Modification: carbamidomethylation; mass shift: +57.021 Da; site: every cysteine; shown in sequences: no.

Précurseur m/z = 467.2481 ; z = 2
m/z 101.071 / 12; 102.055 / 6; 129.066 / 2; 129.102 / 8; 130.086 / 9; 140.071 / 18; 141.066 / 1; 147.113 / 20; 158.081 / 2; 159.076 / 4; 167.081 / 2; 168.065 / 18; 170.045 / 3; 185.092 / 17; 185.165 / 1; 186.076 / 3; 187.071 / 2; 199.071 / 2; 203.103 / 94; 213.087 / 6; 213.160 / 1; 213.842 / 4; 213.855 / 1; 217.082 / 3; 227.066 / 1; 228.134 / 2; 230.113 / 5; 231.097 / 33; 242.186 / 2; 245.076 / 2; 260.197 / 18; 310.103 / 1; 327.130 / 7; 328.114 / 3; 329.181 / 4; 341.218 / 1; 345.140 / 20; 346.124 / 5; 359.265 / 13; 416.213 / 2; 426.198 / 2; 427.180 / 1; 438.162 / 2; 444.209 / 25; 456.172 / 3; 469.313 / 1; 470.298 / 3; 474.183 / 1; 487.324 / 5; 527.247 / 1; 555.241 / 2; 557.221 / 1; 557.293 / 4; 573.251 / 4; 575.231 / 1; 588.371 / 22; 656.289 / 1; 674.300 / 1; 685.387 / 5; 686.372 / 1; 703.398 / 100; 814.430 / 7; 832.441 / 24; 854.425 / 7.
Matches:
- TEDKEALK (98%)
Elemental formula: C39H68N10O16; Calculated mass: 932.4815 Da; Precursor error: +0.2 ppm; Bond coverage: 5 of 7; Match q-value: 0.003; Protein match: Poly [ADP-ribose] polymerase 1 (PARP1, P09874); Protein positions: 189-196; Species: Homo sapiens; Precursor neutral mass: 932.482 Da
Assigned peaks:
102.06	imm. E
129.10	y1-H2O
130.09	y1-NH3
147.11	y1
203.10	a2
213.09	b2-H2O
217.08	int. ED-CO
227.07	int. ED-H2O
231.10	b2
242.19	y2-H2O
245.08	int. ED
260.20	y2
328.11	b3-H2O
329.18	int. KEA
346.12	b3
444.21	int. DKEA
588.37	y5
656.29	b6-H2O
674.30	b6
685.39	y6-H2O
686.37	y6-NH3
703.40	y6
814.43	y7-H2O
832.44	y7

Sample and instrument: Organism of origin: Homo sapiens. The sample: strain: U2OS; material: cell lysate pull-down (bound fraction); extract: nanotrap immunoprecipitation. Digest: trypsin. Acquisition instrument: Q Exactive HF. The software merged each recognised isotope cluster into one peak at charge 1.